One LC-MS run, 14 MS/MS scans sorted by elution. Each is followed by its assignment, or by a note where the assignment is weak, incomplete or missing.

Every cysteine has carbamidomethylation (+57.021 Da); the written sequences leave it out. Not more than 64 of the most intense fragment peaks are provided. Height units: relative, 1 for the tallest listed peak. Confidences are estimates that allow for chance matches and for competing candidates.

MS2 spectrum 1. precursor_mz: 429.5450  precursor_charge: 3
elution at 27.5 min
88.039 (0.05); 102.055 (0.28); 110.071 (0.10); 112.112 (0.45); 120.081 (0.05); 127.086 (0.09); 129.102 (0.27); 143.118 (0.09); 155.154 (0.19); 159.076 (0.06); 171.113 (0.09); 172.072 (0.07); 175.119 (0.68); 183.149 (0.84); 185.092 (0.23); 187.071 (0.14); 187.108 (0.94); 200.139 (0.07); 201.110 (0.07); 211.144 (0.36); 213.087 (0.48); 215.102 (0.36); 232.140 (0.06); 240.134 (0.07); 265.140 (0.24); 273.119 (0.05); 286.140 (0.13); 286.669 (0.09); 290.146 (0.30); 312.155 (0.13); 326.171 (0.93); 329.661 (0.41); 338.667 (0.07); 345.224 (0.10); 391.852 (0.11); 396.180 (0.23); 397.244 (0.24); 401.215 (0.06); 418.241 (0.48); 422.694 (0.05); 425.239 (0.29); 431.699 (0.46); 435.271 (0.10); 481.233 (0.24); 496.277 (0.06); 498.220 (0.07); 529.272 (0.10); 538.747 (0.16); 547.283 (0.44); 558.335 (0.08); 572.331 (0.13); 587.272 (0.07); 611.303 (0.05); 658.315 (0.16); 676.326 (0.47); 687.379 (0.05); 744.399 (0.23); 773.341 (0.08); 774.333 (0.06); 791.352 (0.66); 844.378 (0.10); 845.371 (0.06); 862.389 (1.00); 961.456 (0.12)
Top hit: [Delta:H(2)C(2)]-LADVADEEKDR (0.85) or something unlisted (0.15)
Theoretical neutral mass: 1285.6150 Da; Precursor error: -1.4 ppm; Matched intensity: 81%; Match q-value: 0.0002; Precursor neutral mass: 1285.613 Da
Peaks accounted for:
* 175.119 = y1
* 290.146 = y2
* 418.241 = y3
* 547.283 = y4
* 676.326 = y5
* 338.667 = y5++
* 791.352 = y6
* 396.180 = y6++
* 862.389 = y7
* 431.699 = y7++
* 961.456 = y8
* 481.233 = y8++
* 538.747 = y9++
* 211.144 = b2
* 326.171 = b3
* 425.239 = b4
* 496.277 = b5
* 611.303 = b6
* 273.119 = y2-NH3
* 401.215 = y3-NH3
* 201.110 = y3-NH3++
* 529.272 = y4-H2O
* 265.140 = y4-H2O++
* 658.315 = y5-H2O
* 329.661 = y5-H2O++
* 773.341 = y6-H2O
* 774.333 = y6-NH3
* 844.378 = y7-H2O
* 845.371 = y7-NH3
* 422.694 = y7-H2O++
* 112.112 = a1
* 183.149 = a2
* 397.244 = a4
* 143.118 = internal VA-CO
* 159.076 = internal AD-CO
* 171.113 = internal VA
* 187.071 = internal AD
* 187.108 = internal DV-CO
* 215.102 = internal DV
* 286.140 = internal ADV
* 88.039 = imm(D)
* 102.055 = imm(E)

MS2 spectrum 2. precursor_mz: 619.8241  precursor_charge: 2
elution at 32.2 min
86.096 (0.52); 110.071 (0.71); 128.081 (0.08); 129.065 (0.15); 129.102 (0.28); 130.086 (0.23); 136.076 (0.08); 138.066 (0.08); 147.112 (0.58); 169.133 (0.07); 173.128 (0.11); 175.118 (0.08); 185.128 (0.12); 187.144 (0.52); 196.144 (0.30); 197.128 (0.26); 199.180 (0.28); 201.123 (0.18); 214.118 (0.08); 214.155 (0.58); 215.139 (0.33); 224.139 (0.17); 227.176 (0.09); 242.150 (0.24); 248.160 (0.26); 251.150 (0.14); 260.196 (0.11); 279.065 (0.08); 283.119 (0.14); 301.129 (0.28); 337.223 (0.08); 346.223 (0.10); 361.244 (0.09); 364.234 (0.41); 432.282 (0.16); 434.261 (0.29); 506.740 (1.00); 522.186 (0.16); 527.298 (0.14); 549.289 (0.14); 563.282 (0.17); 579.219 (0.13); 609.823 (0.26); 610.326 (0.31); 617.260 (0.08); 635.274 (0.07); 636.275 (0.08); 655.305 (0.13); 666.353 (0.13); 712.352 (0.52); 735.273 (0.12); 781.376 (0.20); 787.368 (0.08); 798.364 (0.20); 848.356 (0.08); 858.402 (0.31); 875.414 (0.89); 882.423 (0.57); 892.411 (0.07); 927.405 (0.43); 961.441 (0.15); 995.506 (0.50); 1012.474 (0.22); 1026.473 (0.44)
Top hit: no reliable match
Precursor neutral mass: 1237.634 Da

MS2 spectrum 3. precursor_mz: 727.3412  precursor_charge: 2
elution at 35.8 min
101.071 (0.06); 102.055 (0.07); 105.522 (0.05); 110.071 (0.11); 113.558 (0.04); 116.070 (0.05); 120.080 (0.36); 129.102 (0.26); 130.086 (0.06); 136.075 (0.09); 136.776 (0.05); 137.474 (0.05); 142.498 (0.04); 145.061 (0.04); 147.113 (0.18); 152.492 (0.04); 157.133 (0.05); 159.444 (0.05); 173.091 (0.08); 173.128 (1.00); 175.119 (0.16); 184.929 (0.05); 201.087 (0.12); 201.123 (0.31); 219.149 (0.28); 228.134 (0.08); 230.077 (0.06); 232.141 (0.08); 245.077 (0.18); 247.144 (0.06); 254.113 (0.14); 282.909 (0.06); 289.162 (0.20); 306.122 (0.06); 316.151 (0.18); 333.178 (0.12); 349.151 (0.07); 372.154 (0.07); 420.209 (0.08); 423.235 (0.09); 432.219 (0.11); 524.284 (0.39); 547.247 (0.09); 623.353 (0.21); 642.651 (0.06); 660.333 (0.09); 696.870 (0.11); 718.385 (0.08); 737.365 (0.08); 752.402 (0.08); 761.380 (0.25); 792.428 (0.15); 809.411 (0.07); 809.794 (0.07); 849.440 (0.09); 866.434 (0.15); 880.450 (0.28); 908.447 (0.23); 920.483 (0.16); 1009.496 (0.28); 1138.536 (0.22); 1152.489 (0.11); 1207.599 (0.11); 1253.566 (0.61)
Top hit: SIDEE[Methyl]NEVTTFR (0.75) or SIDEENE[Methyl]VTTFR (0.10) or something unlisted (0.15)
Precursor neutral mass: 1452.668 Da
Peaks accounted for, assuming the first:
* 175.119 = y1
* 423.235 = y3
* 524.284 = y4
* 623.353 = y5
* 752.402 = y6
* 866.434 = y7
* 1009.496 = y8
* 1138.536 = y9
* 1253.566 = y10
* 201.123 = b2
* 316.151 = b3
* 173.128 = a2
* 245.077 = internal DE
* 102.055 = imm(E)
* 120.080 = imm(F)

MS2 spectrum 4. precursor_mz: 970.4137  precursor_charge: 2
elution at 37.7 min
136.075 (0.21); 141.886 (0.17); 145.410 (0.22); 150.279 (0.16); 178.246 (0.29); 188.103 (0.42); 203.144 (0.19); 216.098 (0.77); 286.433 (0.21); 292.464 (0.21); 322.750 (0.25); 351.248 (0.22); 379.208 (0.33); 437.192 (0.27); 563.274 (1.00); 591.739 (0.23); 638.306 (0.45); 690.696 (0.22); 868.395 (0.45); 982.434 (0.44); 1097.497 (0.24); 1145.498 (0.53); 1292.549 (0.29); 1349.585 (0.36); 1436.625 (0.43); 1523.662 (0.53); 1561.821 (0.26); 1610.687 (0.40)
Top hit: NTNSSSGFYNTEGW[Oxidation]FGR (0.75) or something unlisted (0.25)
Precursor neutral mass: 1938.813 Da
Peaks accounted for:
* 379.208 = y3
* 638.306 = y5
* 868.395 = y7
* 982.434 = y8
* 1145.498 = y9
* 1292.549 = y10
* 1349.585 = y11
* 1436.625 = y12
* 1523.662 = y13
* 1610.687 = y14
* 216.098 = b2
* 563.274 = y4-H2O
* 188.103 = a2
* 136.075 = imm(Y)

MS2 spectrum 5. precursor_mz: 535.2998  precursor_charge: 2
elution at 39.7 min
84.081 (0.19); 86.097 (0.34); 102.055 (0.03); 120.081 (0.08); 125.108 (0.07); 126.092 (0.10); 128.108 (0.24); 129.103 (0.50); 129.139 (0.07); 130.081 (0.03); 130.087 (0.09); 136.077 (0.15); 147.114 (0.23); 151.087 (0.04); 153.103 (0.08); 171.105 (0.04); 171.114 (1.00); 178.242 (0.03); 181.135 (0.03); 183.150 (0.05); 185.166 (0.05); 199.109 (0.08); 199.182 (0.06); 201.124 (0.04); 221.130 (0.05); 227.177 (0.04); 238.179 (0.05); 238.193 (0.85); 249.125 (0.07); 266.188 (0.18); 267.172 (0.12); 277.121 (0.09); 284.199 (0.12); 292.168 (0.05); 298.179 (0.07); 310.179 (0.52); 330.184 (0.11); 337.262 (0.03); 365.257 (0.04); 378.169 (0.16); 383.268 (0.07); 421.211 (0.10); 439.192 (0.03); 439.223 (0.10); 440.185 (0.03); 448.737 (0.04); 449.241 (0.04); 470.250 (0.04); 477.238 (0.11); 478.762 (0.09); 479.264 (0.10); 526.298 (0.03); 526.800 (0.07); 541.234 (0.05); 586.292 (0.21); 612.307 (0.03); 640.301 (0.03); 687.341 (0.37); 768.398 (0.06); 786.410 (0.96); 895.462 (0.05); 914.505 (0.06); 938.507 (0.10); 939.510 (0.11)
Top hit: [Acetyl]-IKVTFEYK (0.60) or IK[Acetyl]VTFEYK (0.30)
Precursor neutral mass: 1068.585 Da
Peaks accounted for, assuming the first:
* 147.114 = y1
* 310.179 = y2
* 439.223 = y3
* 586.292 = y4
* 687.341 = y5
* 786.410 = y6
* 914.505 = y7
* 284.199 = b2
* 383.268 = b3
* 129.103 = y1-H2O
* 130.087 = y1-NH3
* 292.168 = y2-H2O
* 421.211 = y3-H2O
* 768.398 = y6-H2O
* 449.241 = y7-NH3++
* 266.188 = b2-H2O
* 267.172 = b2-NH3
* 365.257 = b3-H2O
* 128.108 = a1
* 526.298 = prec-H2O++
* 201.124 = internal VT
* 221.130 = internal TF-CO
* 249.125 = internal TF
* 277.121 = internal FE
* 378.169 = internal TFE
* 440.185 = internal FEY
* 477.238 = internal VTFE
* 541.234 = internal TFEY
* 84.081 = imm(K-NH3)
* 86.097 = imm(L/I)
* 102.055 = imm(E)
* 120.081 = imm(F)
* 136.077 = imm(Y)

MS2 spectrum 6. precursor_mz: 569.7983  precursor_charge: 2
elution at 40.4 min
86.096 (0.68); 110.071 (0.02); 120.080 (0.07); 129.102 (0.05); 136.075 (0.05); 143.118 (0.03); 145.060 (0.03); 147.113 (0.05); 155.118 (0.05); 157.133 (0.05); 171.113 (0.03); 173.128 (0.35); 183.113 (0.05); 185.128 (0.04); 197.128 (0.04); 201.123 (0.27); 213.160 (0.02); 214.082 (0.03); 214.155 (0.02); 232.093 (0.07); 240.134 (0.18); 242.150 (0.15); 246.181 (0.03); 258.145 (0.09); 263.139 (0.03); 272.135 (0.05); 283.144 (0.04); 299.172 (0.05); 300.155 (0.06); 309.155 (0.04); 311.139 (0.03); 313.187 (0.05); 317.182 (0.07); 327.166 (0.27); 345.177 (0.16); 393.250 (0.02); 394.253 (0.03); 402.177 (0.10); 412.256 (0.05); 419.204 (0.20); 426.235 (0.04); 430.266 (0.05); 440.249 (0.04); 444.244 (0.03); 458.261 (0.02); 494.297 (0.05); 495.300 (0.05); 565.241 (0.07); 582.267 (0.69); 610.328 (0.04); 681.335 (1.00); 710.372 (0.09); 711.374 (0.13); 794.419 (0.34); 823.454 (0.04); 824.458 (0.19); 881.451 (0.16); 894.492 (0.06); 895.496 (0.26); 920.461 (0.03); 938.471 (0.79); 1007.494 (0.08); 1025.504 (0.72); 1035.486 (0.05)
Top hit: LSGSIVYFN[Ammonia-loss]R (0.70) or something unlisted (0.30)
Precursor neutral mass: 1137.582 Da
Peaks accounted for:
* 272.135 = y2
* 419.204 = y3
* 582.267 = y4
* 681.335 = y5
* 794.419 = y6
* 881.451 = y7
* 938.471 = y8
* 1025.504 = y9
* 201.123 = b2
* 258.145 = b3
* 345.177 = b4
* 458.261 = b5
* 402.177 = y3-NH3
* 565.241 = y4-NH3
* 920.461 = y8-H2O
* 1007.494 = y9-H2O
* 183.113 = b2-H2O
* 240.134 = b3-H2O
* 327.166 = b4-H2O
* 440.249 = b5-H2O
* 173.128 = a2
* 317.182 = a4
* 430.266 = a5
* 145.060 = internal SG
* 213.160 = internal IV
* 214.082 = internal SGS-H2O
* 232.093 = internal SGS
* 263.139 = internal VY
* 283.144 = internal YF-CO
* 311.139 = internal YF
* 86.096 = imm(L/I)
* 120.080 = imm(F)
* 136.075 = imm(Y)

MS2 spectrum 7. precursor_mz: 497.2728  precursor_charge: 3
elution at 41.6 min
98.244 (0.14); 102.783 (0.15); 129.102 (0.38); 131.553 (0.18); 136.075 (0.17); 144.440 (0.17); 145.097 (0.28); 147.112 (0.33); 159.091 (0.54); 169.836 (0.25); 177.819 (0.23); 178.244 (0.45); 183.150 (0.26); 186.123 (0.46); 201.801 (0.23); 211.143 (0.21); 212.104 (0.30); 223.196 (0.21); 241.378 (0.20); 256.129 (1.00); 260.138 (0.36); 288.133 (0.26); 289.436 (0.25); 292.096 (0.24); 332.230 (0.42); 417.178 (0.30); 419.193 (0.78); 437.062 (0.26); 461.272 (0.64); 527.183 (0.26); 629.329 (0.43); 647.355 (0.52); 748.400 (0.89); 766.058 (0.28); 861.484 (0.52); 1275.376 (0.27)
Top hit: [Delta:H(2)C(2)]-TQYPILTWEGKK (0.90)
Theoretical neutral mass: 1488.7977 Da; Precursor error: -0.7 ppm; Matched intensity: 66%; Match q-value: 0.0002; Precursor neutral mass: 1488.797 Da
Peaks accounted for:
* 147.112 = y1
* 332.230 = y3
* 461.272 = y4
* 647.355 = y5
* 748.400 = y6
* 861.484 = y7
* 256.129 = b2
* 419.193 = b3
* 629.329 = b5
* 129.102 = y1-H2O
* 183.150 = internal PI-CO
* 186.123 = internal GK
* 211.143 = internal PI
* 260.138 = internal TW-CO
* 288.133 = internal TW
* 417.178 = internal TWE
* 136.075 = imm(Y)
* 159.091 = imm(W)

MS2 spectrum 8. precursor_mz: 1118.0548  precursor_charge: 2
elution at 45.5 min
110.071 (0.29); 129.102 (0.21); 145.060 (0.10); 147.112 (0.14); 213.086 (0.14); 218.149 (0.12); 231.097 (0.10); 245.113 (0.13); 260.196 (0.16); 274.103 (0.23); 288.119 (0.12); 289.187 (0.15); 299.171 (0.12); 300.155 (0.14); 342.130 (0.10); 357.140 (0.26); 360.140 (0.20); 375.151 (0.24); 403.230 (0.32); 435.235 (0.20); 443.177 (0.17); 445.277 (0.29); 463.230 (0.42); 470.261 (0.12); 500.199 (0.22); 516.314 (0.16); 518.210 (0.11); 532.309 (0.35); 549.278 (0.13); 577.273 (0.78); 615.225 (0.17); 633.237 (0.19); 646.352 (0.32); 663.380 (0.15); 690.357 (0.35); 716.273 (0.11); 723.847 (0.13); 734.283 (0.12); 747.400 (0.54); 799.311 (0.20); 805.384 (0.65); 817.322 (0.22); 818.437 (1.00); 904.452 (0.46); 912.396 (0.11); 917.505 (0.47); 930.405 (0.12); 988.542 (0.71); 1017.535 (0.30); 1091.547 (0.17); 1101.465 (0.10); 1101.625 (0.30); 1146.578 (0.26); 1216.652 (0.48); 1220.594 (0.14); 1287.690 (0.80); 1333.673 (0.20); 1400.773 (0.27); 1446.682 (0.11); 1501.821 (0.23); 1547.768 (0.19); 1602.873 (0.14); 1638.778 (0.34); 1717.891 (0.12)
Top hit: SGETE[Methyl]DTTIADIAVATNSGQIK (0.90)
Theoretical neutral mass: 2234.0914 Da; Precursor error: +1.6 ppm; Matched intensity: 59%; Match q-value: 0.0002; Precursor neutral mass: 2234.095 Da
Peaks accounted for:
* 147.112 = y1
* 260.196 = y2
* 445.277 = y4
* 532.309 = y5
* 646.352 = y6
* 747.400 = y7
* 818.437 = y8
* 917.505 = y9
* 988.542 = y10
* 1101.625 = y11
* 1216.652 = y12
* 1287.690 = y13
* 1400.773 = y14
* 1501.821 = y15
* 1602.873 = y16
* 1717.891 = y17
* 145.060 = b2
* 274.103 = b3
* 375.151 = b4
* 518.210 = b5
* 633.237 = b6
* 734.283 = b7
* 129.102 = y1-H2O
* 357.140 = b4-H2O
* 500.199 = b5-H2O
* 615.225 = b6-H2O
* 716.273 = b7-H2O
* 817.322 = b8-H2O
* 930.405 = b9-H2O
* 213.086 = internal ET-H2O
* 231.097 = internal ET
* 245.113 = internal TE[Methyl]
* 288.119 = internal GET
* 299.171 = internal GQI
* 300.155 = internal IAD
* 342.130 = internal TE[Methyl]D-H2O
* 360.140 = internal TE[Methyl]D

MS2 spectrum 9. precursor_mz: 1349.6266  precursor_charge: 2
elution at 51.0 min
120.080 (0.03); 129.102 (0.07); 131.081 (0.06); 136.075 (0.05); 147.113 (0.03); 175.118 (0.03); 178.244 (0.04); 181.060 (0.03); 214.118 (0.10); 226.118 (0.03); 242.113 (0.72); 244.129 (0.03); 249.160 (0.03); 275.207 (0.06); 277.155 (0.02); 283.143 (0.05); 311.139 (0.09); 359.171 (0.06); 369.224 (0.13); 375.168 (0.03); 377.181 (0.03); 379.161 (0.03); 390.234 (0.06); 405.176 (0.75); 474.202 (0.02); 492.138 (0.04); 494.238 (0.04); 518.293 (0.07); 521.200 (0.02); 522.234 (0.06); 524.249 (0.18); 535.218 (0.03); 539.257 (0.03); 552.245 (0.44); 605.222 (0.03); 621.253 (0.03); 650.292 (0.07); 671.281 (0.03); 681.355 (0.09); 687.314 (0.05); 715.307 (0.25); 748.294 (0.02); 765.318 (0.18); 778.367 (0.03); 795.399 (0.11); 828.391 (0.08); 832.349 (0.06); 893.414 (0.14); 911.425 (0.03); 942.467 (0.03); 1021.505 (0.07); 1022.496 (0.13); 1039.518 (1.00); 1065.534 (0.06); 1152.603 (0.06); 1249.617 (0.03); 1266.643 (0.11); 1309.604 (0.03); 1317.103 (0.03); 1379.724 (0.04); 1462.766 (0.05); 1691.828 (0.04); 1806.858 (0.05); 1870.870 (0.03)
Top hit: [Delta:H(2)C(2)]-SQYFYIDNDM[Oxidation]INIPFNYQDKK (0.90)
Theoretical neutral mass: 2697.2421 Da; Precursor error: -1.3 ppm; Matched intensity: 86%; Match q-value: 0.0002; Precursor neutral mass: 2697.239 Da
Peaks accounted for:
* 147.113 = y1
* 275.207 = y2
* 390.234 = y3
* 518.293 = y4
* 681.355 = y5
* 795.399 = y6
* 942.467 = y7
* 1039.518 = y8
* 1152.603 = y9
* 1266.643 = y10
* 1379.724 = y11
* 1870.870 = y15
* 242.113 = b2
* 405.176 = b3
* 552.245 = b4
* 715.307 = b5
* 828.391 = b6
* 129.102 = y1-H2O
* 778.367 = y6-NH3
* 1021.505 = y8-H2O
* 1022.496 = y8-NH3
* 1249.617 = y10-NH3
* 1462.766 = y12-CH4SO
* 1691.828 = y14-CH4SO
* 1806.858 = y15-CH4SO
* 535.218 = b4-NH3
* 214.118 = a2
* 377.181 = a3
* 524.249 = a4
* 687.314 = a5
* 244.129 = internal DK
* 249.160 = internal YI-CO
* 277.155 = internal YI
* 283.143 = internal YF-CO
* 311.139 = internal YF
* 359.171 = internal PFN
* 375.168 = internal M[Oxidation]IN
* 474.202 = internal YFY
* 492.138 = internal DNDM[Oxidation]
* 521.200 = internal NYQD
* 522.234 = internal PFNY
* 650.292 = internal PFNYQ
* 765.318 = internal PFNYQD
* 120.080 = imm(F)
* 136.075 = imm(Y)

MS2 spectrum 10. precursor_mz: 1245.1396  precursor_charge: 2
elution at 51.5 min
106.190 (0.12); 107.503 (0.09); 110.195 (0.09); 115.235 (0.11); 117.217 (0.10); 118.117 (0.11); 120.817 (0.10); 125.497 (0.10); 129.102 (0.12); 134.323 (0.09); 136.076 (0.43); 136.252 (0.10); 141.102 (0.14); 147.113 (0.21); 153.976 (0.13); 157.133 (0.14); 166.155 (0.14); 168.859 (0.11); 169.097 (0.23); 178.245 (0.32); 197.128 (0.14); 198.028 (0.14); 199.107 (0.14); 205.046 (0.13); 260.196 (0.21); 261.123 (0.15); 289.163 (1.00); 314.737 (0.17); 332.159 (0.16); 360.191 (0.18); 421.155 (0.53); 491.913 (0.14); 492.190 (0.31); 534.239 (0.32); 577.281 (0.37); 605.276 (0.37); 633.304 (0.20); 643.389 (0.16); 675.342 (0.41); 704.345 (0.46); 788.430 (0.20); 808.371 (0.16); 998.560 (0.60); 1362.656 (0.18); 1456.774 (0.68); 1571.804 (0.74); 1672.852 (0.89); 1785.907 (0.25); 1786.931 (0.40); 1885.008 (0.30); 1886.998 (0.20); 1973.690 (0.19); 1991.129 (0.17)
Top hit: APYCIVITN[Deamidated]TTQQPILASLDNR (0.98)
Theoretical neutral mass: 2488.2632 Da; Precursor error: +0.6 ppm; Matched intensity: 62%; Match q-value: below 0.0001; Precursor neutral mass: 2488.265 Da
Peaks accounted for:
* 289.163 = y2
* 675.342 = y6
* 788.430 = y7
* 998.560 = y9
* 1456.774 = y13
* 1571.804 = y14
* 1672.852 = y15
* 1885.008 = y17
* 169.097 = b2
* 332.159 = b3
* 492.190 = b4
* 605.276 = b5
* 704.345 = b6
* 141.102 = a2
* 577.281 = a5
* 261.123 = internal PY
* 421.155 = internal PYC
* 534.239 = internal PYCI
* 633.304 = internal PYCIV
* 136.076 = imm(Y)

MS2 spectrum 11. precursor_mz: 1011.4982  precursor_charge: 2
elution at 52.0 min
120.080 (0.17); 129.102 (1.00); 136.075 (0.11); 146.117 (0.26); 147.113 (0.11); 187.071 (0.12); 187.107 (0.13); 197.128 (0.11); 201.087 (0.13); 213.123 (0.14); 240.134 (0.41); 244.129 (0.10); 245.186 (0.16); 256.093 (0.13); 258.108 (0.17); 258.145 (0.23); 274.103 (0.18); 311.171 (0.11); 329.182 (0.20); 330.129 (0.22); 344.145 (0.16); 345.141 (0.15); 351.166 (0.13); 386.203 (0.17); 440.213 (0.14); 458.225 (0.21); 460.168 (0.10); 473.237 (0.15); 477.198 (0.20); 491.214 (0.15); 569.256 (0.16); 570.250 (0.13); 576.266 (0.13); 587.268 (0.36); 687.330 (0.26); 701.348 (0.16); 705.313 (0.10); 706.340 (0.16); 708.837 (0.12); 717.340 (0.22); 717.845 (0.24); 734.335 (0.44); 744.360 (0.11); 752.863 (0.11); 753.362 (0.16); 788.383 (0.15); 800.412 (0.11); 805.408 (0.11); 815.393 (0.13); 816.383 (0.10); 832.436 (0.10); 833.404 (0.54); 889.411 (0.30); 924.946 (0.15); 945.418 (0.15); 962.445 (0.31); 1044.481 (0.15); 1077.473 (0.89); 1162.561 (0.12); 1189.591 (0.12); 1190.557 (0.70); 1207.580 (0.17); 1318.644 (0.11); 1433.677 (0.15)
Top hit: no peptide assigned
Precursor neutral mass: 2020.982 Da

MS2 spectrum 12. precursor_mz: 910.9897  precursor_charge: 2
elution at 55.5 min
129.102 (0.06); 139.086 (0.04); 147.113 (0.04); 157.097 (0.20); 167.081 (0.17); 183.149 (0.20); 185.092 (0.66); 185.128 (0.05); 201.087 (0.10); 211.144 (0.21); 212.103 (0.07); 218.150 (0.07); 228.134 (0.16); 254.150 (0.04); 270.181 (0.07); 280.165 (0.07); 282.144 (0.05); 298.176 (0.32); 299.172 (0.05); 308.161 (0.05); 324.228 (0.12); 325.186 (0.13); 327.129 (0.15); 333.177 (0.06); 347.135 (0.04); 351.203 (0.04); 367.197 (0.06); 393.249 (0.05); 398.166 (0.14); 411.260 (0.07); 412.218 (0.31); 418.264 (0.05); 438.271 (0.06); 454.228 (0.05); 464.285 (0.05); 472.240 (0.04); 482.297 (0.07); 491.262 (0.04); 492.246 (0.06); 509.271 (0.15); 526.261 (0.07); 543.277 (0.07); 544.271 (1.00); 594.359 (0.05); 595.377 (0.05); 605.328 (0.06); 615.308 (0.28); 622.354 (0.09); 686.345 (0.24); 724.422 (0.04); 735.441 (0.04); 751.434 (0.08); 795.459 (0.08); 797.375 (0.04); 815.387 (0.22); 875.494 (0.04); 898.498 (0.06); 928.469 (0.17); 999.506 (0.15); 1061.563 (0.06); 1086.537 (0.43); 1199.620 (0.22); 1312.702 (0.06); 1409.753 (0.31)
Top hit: [Acetyl]-AALNPIISAIEAAPNDAK (0.75) or something unlisted (0.25)
Precursor neutral mass: 1819.965 Da
Peaks accounted for:
* 147.113 = y1
* 218.150 = y2
* 333.177 = y3
* 544.271 = y5
* 615.308 = y6
* 686.345 = y7
* 815.387 = y8
* 928.469 = y9
* 999.506 = y10
* 1086.537 = y11
* 1199.620 = y12
* 1312.702 = y13
* 1409.753 = y14
* 185.092 = b2
* 298.176 = b3
* 412.218 = b4
* 509.271 = b5
* 622.354 = b6
* 735.441 = b7
* 129.102 = y1-H2O
* 526.261 = y5-H2O
* 797.375 = y8-H2O
* 167.081 = b2-H2O
* 280.165 = b3-H2O
* 491.262 = b5-H2O
* 492.246 = b5-NH3
* 605.328 = b6-NH3
* 875.494 = b9-H2O
* 157.097 = a2
* 270.181 = a3
* 594.359 = a6
* 183.149 = internal PI-CO
* 185.128 = internal AL
* 201.087 = internal EA
* 211.144 = internal PI
* 212.103 = internal NP
* 228.134 = internal LN
* 299.172 = internal ALN
* 324.228 = internal PII
* 325.186 = internal LNP
* 327.129 = internal PND
* 398.166 = internal APND
* 411.260 = internal PIIS
* 438.271 = internal LNPI
* 482.297 = internal PIISA
* 595.377 = internal PIISAI

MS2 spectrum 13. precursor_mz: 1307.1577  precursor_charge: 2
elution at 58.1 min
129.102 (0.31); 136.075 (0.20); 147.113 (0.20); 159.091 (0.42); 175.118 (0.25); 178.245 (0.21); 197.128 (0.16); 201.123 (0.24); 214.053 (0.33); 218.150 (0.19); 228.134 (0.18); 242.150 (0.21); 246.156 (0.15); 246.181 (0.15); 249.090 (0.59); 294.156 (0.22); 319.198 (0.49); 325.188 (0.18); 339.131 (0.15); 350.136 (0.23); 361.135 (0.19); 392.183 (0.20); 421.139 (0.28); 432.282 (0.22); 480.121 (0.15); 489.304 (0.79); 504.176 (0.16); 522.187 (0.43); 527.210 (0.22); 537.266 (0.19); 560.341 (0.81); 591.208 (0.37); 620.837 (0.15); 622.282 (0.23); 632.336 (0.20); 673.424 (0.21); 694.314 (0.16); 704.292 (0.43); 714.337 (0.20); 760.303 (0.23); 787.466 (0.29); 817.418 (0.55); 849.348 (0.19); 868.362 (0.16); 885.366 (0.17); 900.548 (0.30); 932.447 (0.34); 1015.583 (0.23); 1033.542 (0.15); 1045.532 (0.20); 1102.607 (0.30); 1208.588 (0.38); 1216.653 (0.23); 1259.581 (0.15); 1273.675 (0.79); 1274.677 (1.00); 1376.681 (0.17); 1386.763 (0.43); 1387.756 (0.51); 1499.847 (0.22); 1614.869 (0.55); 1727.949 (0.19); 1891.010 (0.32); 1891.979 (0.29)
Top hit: TM[Oxidation]TGDSIYIDILGNSDLNIAGLTAK with an M+1 precursor (0.99)
Theoretical neutral mass: 2611.3051 Da; Matched intensity: 66%; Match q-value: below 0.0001; Precursor neutral mass: 2612.301 Da (M+1 peak)
Peaks accounted for:
* 147.113 = y1
* 218.150 = y2
* 319.198 = y3
* 432.282 = y4
* 489.304 = y5
* 560.341 = y6
* 673.424 = y7
* 787.466 = y8
* 900.548 = y9
* 1015.583 = y10
* 1102.607 = y11
* 1216.653 = y12
* 1273.675 = y13
* 1386.763 = y14
* 1499.847 = y15
* 1614.869 = y16
* 1727.949 = y17
* 1891.010 = y18
* 249.090 = b2
* 350.136 = b3
* 522.187 = b5
* 885.366 = b8
* 129.102 = y1-H2O
* 201.123 = y2-NH3
* 504.176 = b5-H2O
* 591.208 = b6-H2O
* 704.292 = b7-H2O
* 228.134 = internal LN
* 242.150 = internal IAG
* 361.135 = internal TGDS
* 392.183 = internal YID
* 421.139 = internal M[Oxidation]TGD
* 136.075 = imm(Y)
* 1274.677 = y13 isotope
* 1387.756 = y14 isotope

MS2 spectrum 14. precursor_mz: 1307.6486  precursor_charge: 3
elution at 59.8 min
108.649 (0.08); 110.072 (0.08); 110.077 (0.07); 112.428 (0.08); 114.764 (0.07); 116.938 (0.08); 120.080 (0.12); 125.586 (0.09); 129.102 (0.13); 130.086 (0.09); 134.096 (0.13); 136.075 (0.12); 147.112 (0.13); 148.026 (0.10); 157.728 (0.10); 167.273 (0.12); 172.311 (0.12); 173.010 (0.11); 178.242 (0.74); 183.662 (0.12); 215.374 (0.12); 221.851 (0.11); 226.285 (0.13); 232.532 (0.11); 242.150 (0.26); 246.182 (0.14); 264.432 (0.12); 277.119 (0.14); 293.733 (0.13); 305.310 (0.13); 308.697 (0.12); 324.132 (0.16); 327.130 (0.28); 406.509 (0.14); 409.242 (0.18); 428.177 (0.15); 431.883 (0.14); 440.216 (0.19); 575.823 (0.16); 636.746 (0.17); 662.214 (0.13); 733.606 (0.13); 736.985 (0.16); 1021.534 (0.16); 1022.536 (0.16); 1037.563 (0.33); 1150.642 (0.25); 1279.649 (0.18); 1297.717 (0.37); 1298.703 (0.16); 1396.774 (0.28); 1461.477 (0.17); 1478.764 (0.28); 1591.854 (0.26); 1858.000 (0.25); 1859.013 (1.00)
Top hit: LQQGDGGSLEM[Oxidation]TSLDLAEASEFEVVFLADNKTVYVK with an M+1 precursor (0.60) or something unlisted (0.40)
Precursor neutral mass: 3919.924 Da (M+1 peak)
Peaks accounted for:
* 147.112 = y1
* 246.182 = y2
* 409.242 = y3
* 1037.563 = y9
* 1150.642 = y10
* 575.823 = y10++
* 1297.717 = y11
* 1396.774 = y12
* 242.150 = b2
* 129.102 = y1-H2O
* 130.086 = y1-NH3
* 1021.534 = y18-NH3++
* 120.080 = imm(F)
* 136.075 = imm(Y)

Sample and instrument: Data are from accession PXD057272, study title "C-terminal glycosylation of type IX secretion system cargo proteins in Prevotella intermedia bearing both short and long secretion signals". Origin (species): Prevotella intermedia ATCC 25611 = DSM 20706. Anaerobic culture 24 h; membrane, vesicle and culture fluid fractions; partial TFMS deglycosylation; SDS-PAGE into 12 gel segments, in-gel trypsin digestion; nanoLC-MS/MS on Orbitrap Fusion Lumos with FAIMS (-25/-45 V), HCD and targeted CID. Recorded for this sample: strain: ATCC 25611; medium: brain-heart infusion and tryptic soy broth with hemin, vitamin K and cysteine; time: 24 h growth. Digest: trypsin. Instrument for these spectra: Orbitrap Fusion Lumos.